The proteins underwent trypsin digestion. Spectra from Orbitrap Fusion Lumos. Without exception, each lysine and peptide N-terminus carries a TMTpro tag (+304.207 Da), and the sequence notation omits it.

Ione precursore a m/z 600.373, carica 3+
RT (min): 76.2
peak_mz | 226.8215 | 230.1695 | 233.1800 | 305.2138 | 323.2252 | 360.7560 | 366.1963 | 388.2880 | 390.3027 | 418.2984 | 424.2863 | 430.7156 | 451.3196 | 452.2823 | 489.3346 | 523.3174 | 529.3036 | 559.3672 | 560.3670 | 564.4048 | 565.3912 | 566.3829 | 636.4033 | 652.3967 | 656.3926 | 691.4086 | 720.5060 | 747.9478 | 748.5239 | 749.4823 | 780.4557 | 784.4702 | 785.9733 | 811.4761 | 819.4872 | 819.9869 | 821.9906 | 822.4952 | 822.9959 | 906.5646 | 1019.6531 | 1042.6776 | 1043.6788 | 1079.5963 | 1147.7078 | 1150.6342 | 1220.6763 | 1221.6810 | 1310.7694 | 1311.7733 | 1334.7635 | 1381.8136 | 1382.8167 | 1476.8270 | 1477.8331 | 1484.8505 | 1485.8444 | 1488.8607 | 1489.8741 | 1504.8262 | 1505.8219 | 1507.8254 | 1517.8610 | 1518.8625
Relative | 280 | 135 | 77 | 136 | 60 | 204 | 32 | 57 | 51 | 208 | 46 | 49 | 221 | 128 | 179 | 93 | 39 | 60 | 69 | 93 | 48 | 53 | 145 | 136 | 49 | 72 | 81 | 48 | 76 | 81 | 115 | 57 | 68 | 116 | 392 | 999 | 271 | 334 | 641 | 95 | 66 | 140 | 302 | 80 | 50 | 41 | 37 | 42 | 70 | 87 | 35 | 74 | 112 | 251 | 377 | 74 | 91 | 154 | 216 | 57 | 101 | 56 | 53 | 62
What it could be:
1. LAYQLADKLR (prob. 0.99)
Monoisotopic mass: 1798.0962 Da | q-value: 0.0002 | Observed mass: 1798.097 Da | Order not fixed by the main ion series: A6-D7, K8-R10
Ions assigned:
mz,ion
720.5060,y3
360.7560,y3^2
906.5646,y5
1019.6531,y6
1147.7078,y7
1310.7694,y8
1381.8136,y9
691.4086,y9^2
418.2984,b1
489.3346,b2
652.3967,b3
780.4557,b4
1079.5963,b7
747.9478,b8-17^2
390.3027,a1
305.2138,whole tag
1311.7733,y8 iso1
1382.8167,y9 iso1